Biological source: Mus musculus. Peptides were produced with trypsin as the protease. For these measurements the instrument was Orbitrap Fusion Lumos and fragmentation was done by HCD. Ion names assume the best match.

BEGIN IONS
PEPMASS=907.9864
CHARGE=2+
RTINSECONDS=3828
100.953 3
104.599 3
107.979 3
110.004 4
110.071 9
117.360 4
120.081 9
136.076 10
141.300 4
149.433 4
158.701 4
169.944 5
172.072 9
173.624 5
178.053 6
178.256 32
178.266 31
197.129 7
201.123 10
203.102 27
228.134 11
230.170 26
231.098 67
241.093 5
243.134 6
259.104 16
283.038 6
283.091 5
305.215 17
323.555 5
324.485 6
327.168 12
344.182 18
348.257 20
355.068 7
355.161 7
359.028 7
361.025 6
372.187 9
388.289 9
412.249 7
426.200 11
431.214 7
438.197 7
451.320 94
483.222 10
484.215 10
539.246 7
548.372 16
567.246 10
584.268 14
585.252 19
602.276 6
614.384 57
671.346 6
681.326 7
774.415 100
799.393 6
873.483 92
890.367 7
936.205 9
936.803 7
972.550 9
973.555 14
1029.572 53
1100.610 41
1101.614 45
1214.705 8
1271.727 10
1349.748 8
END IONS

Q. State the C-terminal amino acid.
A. That is lysine (K).

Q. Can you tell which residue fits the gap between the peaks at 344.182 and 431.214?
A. The spacing of 87.032 matches serine (S), whose residue mass is 87.032.

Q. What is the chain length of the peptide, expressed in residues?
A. 14 residues.

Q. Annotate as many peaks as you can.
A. y1 +K(tmtpro) at 451.320, y2 +Y at 614.384, y3 +C(cam) at 774.415, y4 +V at 873.483, y5 +V at 972.550, y6 +G at 1029.572, y7 +A at 1100.610, b2 +TE at 231.098, b3 +L at 344.182, b4 +S at 431.214, b6 +NG at 602.276, b6-H2O at 584.268, b6-NH3 at 585.252, a2 at 203.102, NG internal at 172.072, LS internal at 201.123, AGV internal at 228.134, SNG-H2O internal at 241.093, EL internal at 243.134, SNG internal at 259.104, LSNG internal at 372.187, Y immonium at 136.076, cleaved tag at 305.215, y7 13C at 1101.614

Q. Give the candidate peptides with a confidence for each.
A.
- TELSNGLAGVVC(cam)YK(tmtpro) (confidence 99%)

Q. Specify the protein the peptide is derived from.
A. Complement factor I (Cfi, Q61129), residues 208 to 221.

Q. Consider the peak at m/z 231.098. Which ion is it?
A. The m/z 231.098 peak is b2, meaning the first 2 residues (TE), charge 1+.